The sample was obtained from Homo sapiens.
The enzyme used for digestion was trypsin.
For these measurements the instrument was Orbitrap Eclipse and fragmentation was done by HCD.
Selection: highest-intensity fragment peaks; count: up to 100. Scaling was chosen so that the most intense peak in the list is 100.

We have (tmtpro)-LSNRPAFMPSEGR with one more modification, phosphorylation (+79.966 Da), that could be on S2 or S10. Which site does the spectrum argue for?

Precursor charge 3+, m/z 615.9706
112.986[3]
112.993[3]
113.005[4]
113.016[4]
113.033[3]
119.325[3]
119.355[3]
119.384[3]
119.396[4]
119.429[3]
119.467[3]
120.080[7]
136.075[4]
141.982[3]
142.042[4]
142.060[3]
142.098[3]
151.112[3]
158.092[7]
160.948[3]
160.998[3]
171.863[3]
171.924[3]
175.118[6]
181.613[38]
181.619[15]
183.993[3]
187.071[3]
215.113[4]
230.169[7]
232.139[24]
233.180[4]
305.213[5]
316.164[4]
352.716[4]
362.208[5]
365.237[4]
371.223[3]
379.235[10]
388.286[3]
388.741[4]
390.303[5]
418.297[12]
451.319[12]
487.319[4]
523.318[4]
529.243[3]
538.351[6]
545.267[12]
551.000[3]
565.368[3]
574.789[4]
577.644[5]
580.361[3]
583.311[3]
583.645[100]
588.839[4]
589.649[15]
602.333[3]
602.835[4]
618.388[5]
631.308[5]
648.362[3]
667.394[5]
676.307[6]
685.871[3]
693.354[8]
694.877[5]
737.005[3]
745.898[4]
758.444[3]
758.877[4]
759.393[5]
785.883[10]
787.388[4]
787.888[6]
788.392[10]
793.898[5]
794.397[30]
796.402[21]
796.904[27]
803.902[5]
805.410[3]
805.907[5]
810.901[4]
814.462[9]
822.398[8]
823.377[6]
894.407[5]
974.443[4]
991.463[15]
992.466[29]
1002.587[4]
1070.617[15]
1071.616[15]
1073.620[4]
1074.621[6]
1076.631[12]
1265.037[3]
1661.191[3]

The peptide is (tmtpro)-LS(ph)NRPAFMPSEGR, with the modification on S2. On the basis of y5 at 545.267, y7 at 823.377 and y9 at 991.463, the site that fits is S2, not S10.

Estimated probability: 99%
Assigned peaks: [(175.118, "y1"), (232.139, "y2"), (545.267, "y5"), (676.307, "y6"), (823.377, "y7"), (894.407, "y8"), (991.463, "y9"), (631.308, "y11++"), (418.297, "b1"), (158.092, "y1-NH3"), (215.113, "y2-NH3"), (974.443, "y9-NH3"), (487.319, "b2-H3PO4"), (379.235, "b4-H3PO4++"), (602.333, "b8-H3PO4++"), (390.303, "a1"), (583.311, "precursor-H3PO4+++"), (120.080, "immonium F"), (305.213, "whole tag"), (602.835, "b8-H3PO4++ isotope")]